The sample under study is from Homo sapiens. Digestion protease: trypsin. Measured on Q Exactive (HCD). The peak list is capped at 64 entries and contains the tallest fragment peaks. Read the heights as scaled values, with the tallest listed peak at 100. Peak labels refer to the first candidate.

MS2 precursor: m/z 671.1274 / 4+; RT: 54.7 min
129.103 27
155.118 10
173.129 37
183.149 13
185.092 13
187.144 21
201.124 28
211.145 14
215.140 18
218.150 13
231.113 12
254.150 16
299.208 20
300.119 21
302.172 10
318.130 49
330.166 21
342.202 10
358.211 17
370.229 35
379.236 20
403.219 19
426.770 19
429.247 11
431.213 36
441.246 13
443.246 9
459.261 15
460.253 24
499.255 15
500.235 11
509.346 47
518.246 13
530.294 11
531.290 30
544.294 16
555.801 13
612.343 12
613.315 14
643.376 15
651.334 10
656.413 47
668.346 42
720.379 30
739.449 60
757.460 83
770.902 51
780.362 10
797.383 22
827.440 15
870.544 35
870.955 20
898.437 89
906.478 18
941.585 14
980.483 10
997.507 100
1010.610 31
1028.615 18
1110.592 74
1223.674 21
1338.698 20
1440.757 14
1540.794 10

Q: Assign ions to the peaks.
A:
mz,ion
218.150,y2 +AK
460.253,y4 +NQ
531.290,y5 +A
668.346,y6 +H
797.383,y7 +E
898.437,y8 +T
997.507,y9 +V
499.255,y9^2+
1110.592,y10 +I
555.801,y10^2+
1223.674,y11 +I
612.343,y11^2+
1338.698,y12 +D
720.379,y13^2+ +T
1540.794,y14 +T
770.902,y14^2+
827.440,y15^2+ +I
870.955,y16^2+ +S
906.478,y17^2+ +A
299.208,b3 +KVA
509.346,b5 +PL
656.413,b6 +F
757.460,b7 +T
379.236,b7^2+
870.544,b8 +L
941.585,b9 +A
1028.615,b10 +S
129.103,y1-H2O
201.124,y2-NH3
780.362,y7-NH3
980.483,y9-NH3
211.145,b2-NH3
739.449,b7-H2O
370.229,b7-H2O^2+
426.770,b8-H2O^2+
1010.610,b10-H2O
187.144,int. TL-CO
215.140,int. TL
300.119,int. TTD-H2O
302.172,int. SIT
318.130,int. TTD
330.166,int. TDI
342.202,int. DII
358.211,int. PLF
403.219,int. SITT
429.247,int. APLF
431.213,int. ITTD
459.261,int. PLFT

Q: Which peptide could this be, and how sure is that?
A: KVAPLFTLASITTDIIVTEHANQAK
Est. probability: 99%
Other contenders: none found

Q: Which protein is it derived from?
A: Ceramide kinase (CERK, Q8TCT0), residues 153 to 177.

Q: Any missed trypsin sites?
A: Total missed: 1 (after K1).

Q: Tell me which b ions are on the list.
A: b3, b5, b6, b7, b8, b9 and b10.